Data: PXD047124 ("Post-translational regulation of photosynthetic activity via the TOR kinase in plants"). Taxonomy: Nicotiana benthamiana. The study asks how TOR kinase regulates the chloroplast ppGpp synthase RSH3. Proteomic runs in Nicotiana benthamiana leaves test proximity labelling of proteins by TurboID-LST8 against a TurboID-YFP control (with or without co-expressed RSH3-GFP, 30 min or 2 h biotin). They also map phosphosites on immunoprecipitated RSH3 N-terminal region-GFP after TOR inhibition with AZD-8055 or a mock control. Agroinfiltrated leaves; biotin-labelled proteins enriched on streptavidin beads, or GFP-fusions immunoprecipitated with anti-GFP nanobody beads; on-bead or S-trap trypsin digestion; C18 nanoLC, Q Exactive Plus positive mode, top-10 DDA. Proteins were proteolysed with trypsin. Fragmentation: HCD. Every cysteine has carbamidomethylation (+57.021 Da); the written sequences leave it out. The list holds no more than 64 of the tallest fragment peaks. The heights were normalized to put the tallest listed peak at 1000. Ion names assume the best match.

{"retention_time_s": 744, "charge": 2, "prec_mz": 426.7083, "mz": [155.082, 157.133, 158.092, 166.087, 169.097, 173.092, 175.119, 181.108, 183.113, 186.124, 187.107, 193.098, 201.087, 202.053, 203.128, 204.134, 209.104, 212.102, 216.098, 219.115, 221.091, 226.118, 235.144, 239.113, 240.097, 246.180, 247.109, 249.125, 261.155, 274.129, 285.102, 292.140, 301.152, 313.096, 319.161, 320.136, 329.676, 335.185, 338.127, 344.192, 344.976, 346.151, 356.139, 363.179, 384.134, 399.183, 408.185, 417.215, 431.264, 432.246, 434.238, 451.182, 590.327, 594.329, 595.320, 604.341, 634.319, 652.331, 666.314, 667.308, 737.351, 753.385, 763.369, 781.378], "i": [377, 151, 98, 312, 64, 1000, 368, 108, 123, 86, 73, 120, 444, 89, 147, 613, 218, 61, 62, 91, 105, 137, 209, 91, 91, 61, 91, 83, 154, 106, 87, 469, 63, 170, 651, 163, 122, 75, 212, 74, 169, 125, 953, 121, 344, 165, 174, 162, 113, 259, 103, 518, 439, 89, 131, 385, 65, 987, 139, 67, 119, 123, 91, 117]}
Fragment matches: 204.134 -> y2, 319.161 -> y3, 432.246 -> y4, 652.331 -> y6, 781.378 -> y7, 201.087 -> b2, 186.124 -> y2-H2O, 187.107 -> y2-NH3, 301.152 -> y3-H2O, 634.319 -> y6-H2O, 763.369 -> y7-H2O, 240.097 -> b3-H2O, 173.092 -> a2
Call: AEGYIDGK - 0.99
Modifications: none | Backbone bonds with an ion: 5 of 7 | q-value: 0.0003 | Measured neutral mass: 851.402 Da